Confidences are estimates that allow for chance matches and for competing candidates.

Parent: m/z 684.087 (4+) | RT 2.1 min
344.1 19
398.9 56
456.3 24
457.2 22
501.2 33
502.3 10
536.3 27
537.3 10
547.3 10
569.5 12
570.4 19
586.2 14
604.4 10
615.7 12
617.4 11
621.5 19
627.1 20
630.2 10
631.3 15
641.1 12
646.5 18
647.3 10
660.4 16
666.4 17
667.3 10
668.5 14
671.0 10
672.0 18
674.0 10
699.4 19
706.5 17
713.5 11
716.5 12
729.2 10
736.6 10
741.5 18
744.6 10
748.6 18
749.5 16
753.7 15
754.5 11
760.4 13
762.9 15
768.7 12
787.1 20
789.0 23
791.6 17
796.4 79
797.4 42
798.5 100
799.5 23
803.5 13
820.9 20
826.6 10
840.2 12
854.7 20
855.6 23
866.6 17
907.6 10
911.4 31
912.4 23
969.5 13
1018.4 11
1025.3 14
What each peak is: 536.3 [y4] | 699.4 [y5 +Y] | 796.4 [y6 +P] | 398.9 [y6++] | 911.4 [y7 +D] | 344.1 [b3 +DDL] | 586.2 [b5 +LE] | 706.5 [b12++] | 762.9 [b13++ +I] | 798.5 [b14++ +A] | 969.5 [b17++ +LND] | 1025.3 [y8 or y17++] | 537.3 [y4 iso1] | 797.4 [y6 iso1] | 912.4 [y7 iso1]
Shortlist: {"DDLLEVAM(+15.99)ELEHIALNDPYFIEK": 0.99}
Modifications: oxidation on M8
Chemical formula: C123H189N27O41S
Measured neutral mass: 2732.319 Da
Order not fixed by the main ion series: D1-L3, L4-E5, V6-H12, L15-N16, F20-K23

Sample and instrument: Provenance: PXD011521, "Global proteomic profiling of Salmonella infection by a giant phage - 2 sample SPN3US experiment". Digest: trypsin. The instrument in this experiment was LTQ Orbitrap Velos. Fragments were measured at unit resolution, so match them within 0.5 m/z.